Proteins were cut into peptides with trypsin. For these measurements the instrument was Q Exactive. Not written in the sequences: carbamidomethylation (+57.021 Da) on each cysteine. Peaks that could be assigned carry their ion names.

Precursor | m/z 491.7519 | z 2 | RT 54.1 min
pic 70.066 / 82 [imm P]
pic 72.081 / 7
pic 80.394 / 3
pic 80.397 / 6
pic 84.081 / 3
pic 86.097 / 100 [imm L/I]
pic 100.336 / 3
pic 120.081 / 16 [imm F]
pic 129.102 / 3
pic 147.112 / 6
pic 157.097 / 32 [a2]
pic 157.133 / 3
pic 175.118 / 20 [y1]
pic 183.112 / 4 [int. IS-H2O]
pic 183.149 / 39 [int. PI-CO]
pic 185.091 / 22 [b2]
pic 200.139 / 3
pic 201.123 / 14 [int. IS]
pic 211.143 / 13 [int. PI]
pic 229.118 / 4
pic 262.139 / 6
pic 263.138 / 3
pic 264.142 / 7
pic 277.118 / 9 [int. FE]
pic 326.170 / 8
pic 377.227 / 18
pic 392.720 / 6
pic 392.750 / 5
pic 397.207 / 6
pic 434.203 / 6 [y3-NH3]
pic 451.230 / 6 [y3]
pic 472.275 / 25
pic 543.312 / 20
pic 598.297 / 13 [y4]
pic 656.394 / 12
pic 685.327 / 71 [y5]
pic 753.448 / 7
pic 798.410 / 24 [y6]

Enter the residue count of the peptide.
8 amino acid residues.

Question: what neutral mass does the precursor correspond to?
By the relation M = (m/z − 1.00728) × 2, M is 981.489 Da.

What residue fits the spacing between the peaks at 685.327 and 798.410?
With a residue mass of 113.084, leucine or isoleucine (L/I) matches the gap of 113.083.

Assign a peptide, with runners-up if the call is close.
SPISFFER (0.99)